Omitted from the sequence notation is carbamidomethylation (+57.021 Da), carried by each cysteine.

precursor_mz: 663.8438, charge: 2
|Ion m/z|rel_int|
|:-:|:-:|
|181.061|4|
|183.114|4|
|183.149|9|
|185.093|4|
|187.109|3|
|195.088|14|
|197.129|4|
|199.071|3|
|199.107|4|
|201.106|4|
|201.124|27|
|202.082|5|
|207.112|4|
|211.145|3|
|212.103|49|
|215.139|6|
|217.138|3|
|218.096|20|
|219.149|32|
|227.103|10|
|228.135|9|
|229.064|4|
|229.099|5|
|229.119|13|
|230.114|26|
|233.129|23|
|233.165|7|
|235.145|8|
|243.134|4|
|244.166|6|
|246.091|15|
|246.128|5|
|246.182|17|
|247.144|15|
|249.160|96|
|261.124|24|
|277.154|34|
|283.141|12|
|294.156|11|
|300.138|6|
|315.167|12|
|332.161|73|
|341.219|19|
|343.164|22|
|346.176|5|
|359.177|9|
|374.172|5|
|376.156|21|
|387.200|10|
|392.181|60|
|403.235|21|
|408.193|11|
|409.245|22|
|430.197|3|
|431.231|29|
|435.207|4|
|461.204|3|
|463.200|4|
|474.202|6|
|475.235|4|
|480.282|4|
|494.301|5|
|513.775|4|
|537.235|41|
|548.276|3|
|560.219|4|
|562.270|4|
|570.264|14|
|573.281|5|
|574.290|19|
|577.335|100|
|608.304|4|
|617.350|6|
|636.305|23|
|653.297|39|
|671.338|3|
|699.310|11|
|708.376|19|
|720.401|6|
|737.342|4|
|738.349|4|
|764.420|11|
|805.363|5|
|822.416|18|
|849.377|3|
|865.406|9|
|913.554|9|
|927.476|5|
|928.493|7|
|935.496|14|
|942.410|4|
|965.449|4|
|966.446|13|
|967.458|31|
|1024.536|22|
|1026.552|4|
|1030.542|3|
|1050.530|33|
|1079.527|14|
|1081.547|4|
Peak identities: {"y2": 246.182, "y3": 409.245, "y4": 480.282, "y5": 577.335, "y6": 708.376, "y7": 822.416, "y8": 935.496, "y9": 1050.530, "b2": 277.154, "b3": 392.181, "y6-NH3^2+": 346.176, "b3-H2O": 374.172, "a2": 249.160, "internal MPA": 300.138, "internal PAY": 332.161, "internal DLN": 343.164, "internal LNM": 359.177, "internal PAYV": 431.231, "internal MPAY": 463.200, "internal DLNM": 474.202}
Sequences that fit: {"LYDLNMPAYVK": 0.99}
PTMs: none; Chemical formula: C62H95N13O17S; Explained intensity: 40%; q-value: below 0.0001; Organism: Homo sapiens; Neutral mass: 1325.673 Da; Residues whose order the peaks leave open: L1-Y2, V10-K11

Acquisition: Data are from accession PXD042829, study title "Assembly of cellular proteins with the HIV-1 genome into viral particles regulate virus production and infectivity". Biological source: Homo sapiens. Protease for the digest: trypsin. The mass spectrometer was Q Exactive. Fragment peaks have been charge-reduced to 1+ wherever their charge could be determined.